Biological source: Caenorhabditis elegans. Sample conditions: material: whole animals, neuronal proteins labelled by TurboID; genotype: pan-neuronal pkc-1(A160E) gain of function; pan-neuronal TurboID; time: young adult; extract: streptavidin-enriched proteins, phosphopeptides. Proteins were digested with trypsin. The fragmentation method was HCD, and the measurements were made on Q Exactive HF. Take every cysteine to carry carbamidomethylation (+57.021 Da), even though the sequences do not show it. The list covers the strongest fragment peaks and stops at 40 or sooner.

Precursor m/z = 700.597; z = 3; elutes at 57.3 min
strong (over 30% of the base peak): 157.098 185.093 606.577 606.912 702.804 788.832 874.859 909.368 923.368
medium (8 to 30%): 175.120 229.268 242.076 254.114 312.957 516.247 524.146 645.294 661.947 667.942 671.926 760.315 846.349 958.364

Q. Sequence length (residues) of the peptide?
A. The peptide has 18 residues.

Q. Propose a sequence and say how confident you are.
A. SPS(ph)GDGDDEENEEARQER (almost certain, 98%)

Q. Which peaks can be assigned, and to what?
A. [(157.098, "a2+"), (175.120, "y1+"), (185.093, "b2+"), (254.114, "b3-H3PO4+"), (516.247, "y8++"), (524.146, "b5+"), (645.294, "y10++"), (667.942, "parent-H3PO4+++"), (702.804, "y11++"), (760.315, "y12++"), (788.832, "y13++"), (846.349, "y14++"), (874.859, "y15++"), (909.368, "y16-H3PO4++"), (958.364, "y16++")]

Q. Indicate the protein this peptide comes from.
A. Conserved oligomeric Golgi complex subunit 4 (cogc-4, Q95XZ0), residues 399 to 416.

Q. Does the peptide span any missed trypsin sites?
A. n = 1; after R15.

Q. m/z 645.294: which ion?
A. m/z 645.294 represents y10++, namely the last 10 residues (EENEEARQER), charge 2+.

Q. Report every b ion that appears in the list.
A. b2 and b5.